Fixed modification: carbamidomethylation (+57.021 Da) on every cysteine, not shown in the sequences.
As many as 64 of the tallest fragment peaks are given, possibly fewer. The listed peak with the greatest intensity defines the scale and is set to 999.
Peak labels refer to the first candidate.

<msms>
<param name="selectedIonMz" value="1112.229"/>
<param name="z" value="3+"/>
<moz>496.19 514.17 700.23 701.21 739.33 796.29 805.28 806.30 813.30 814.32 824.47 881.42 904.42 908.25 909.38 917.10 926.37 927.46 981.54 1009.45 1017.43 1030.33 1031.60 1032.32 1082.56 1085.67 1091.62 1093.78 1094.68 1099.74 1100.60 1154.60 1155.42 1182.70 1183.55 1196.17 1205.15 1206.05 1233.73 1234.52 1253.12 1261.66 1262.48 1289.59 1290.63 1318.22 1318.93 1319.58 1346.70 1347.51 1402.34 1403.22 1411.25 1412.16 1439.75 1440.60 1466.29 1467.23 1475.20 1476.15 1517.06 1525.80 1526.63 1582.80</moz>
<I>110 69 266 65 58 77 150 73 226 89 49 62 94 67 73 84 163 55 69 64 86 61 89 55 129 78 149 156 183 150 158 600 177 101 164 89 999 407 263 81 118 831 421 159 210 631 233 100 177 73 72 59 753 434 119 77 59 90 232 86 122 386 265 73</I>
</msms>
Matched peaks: no assignments
Putative peptide: no reliable match
Observed mass: 3333.665 Da

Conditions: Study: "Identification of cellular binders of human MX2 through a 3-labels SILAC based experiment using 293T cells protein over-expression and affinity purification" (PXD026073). Material from Homo sapiens was analysed. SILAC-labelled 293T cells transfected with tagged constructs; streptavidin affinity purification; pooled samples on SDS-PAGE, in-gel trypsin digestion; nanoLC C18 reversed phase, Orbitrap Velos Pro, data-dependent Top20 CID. Conditions of this sample: strain: 293T; material: cell lysate; extract: streptavidin affinity purification. Proteins were subjected to digestion with trypsin. MS/MS acquired on LTQ Orbitrap Velos. Fragments were measured at unit resolution, so match them within 0.5 m/z.